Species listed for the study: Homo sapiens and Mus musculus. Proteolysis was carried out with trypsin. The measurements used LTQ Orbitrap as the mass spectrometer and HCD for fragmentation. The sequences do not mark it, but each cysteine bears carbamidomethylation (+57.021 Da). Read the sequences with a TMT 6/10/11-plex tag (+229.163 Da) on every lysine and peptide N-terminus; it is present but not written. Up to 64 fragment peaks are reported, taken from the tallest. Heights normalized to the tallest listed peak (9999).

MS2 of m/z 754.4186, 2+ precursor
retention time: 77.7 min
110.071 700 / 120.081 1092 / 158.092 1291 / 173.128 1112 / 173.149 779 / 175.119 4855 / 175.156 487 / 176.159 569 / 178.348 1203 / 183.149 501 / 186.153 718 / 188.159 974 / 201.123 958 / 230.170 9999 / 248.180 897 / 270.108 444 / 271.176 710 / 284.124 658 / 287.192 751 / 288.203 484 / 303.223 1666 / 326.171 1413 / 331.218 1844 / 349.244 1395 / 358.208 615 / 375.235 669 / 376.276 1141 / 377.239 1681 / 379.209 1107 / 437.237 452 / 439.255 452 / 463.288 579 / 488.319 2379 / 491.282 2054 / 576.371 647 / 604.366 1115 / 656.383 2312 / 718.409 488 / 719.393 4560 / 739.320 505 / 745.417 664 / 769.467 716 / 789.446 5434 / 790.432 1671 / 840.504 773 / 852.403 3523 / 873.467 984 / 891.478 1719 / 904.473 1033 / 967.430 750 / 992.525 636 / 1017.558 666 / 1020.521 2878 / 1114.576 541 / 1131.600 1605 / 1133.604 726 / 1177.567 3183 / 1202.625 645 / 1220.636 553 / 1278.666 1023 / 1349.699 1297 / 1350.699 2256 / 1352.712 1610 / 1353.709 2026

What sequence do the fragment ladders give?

Taking the precursor at m/z 754.4186 with its charge of 2+, we get a neutral mass of 1506.823 Da.

Beginning at water plus a proton (19.018), read the y ions from the C-terminus:
y1 175.119: +156.101 = R
y2 288.203: +113.084 = L/I
y3 375.235: +87.032 = S
y4 488.319: +113.084 = L/I
y6 718.409: +230.090 = tentatively E + T, or M + V, order unknown
y7 789.446: +71.037 = A
y8 904.473: +115.027 = D
y9 1017.558: +113.085 = L/I
y10 1131.600: +114.042 = N
Taking the last y ion from MH+ leaves 376.23 = F with the terminal +229.16

Reading the b ions from the N-terminus, with a proton (1.007) as the start:
b1 377.239: +376.232 = F with the terminal +229.16
b2 491.282: +114.043 = N
b3 604.366: +113.084 = L/I
b4 719.393: +115.027 = D
b5 790.432: +71.039 = A
b6 891.478: +101.046 = T
b7 1020.521: +129.043 = E
b8 1133.604: +113.083 = L/I
b9 1220.636: +87.032 = S
Difference between MH+ less water and the last b ion: 269.18 = tentatively L/I + R, order unknown

The assignment is FNLDATELSIR, and calculation gives its mass as 1506.824 Da. The steps do not tell L from I, so the letters chosen there are not shown by the ladders.

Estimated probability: 0.99
Labelled peaks: 230.170 [whole tag], 789.446 [y7], 175.119 [y1], 719.393 [b4], 1020.521 [b7], 488.319 [y4], 491.282 [b2], 891.478 [b6], 377.239 [b1], 790.432 [b5], 1131.600 [y10], 349.244 [a1], 158.092 [y1-NH3], 604.366 [b3], 173.128 [internal LS-CO], 120.081 [F immonium], 904.473 [y8], 873.467 [b6-H2O], 201.123 [internal LS], 1133.604 [b8], 271.176 [y2-NH3], 375.235 [y3], 1017.558 [y9], 745.417 [precursor-H2O++], 576.371 [a3], 1202.625 [b9-H2O], 992.525 [a7], 358.208 [y3-NH3], 463.288 [a2], 1220.636 [b9], 1114.576 [y10-NH3], 718.409 [y6], 288.203 [y2]